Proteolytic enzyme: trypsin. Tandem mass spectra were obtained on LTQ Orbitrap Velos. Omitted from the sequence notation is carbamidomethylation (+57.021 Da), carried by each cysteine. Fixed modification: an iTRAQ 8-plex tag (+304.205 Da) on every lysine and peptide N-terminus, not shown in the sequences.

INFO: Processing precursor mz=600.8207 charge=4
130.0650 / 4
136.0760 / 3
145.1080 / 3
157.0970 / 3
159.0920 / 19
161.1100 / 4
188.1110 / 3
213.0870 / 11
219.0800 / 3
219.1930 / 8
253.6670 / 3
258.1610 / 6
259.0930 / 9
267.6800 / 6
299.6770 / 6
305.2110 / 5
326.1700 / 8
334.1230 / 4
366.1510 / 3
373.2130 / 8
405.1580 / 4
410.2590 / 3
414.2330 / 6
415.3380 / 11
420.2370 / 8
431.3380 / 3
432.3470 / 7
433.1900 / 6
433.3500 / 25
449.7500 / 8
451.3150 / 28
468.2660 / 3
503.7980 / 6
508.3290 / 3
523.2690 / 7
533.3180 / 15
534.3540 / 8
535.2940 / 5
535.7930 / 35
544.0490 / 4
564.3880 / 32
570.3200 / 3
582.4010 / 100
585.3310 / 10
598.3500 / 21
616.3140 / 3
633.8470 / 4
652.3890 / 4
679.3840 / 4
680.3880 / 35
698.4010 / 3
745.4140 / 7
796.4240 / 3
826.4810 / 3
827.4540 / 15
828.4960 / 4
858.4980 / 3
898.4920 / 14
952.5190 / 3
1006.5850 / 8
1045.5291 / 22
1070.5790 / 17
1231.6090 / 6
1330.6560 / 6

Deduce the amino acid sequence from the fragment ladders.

Precursor at m/z 600.8207 and 4+, hence neutral mass 2399.254 Da.

Stepping through the y ions from the C-terminus, beginning from water plus a proton (19.018):
y1 451.3150: +432.2972 = K(+304.21)
y2 598.3500: +147.0350 = M(+15.99)
y3 745.4140: +147.0640 = F
y4 858.4980: +113.0840 = L/I
y6 1070.5790: +212.0810 = a gap that could be D + P
Difference between MH+ and the last y ion: 1329.68 = an unread stretch

Start at 1.007 (a proton) and follow the b series from the N-terminus:
b1 420.2370: +419.2297 = D with the terminal +304.21
b2 533.3180: +113.0810 = L/I
b3 680.3880: +147.0700 = F
b4 827.4540: +147.0660 = F
b5 898.4920: +71.0380 = A
b6 1045.5291: +147.0371 = M(+15.99)
b7 1231.6090: +186.0799 = W

Between the cleavages of b 1231.6090 and y 1070.5790, by the precursor mass: 99.08 = V

The steps fix DLFFAM(+15.99)WV<212.0810>LFM(+15.99)K, where a mass stands for residues that they leave open. Read L as L or I.

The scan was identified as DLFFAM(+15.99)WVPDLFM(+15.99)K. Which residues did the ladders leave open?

Gap 212.0810 -> PD (212.080)
Whole peptide: calculated 2399.252 Da, measured 2399.254.

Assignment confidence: high, 99%
Annotation: [(159.0920, "W immonium"), (213.0870, "internal PD"), (219.0800, "internal AM(+15.99)"), (267.6800, "y2-CH4SO++"), (299.6770, "y2++"), (305.2110, "whole tag"), (326.1700, "internal PDL"), (373.2130, "y3++"), (405.1580, "internal AM(+15.99)W"), (420.2370, "b1"), (433.1900, "internal M(+15.99)WV"), (451.3150, "y1"), (503.7980, "y6-CH4SO++"), (533.3180, "b2"), (534.3540, "y2-CH4SO"), (535.7930, "y6++"), (585.3310, "y7++"), (598.3500, "y2"), (652.3890, "a3"), (680.3880, "b3"), (745.4140, "y3"), (827.4540, "b4"), (858.4980, "y4"), (898.4920, "b5"), (1006.5850, "y6-CH4SO"), (1045.5291, "b6"), (1070.5790, "y6"), (1231.6090, "b7"), (1330.6560, "b8")]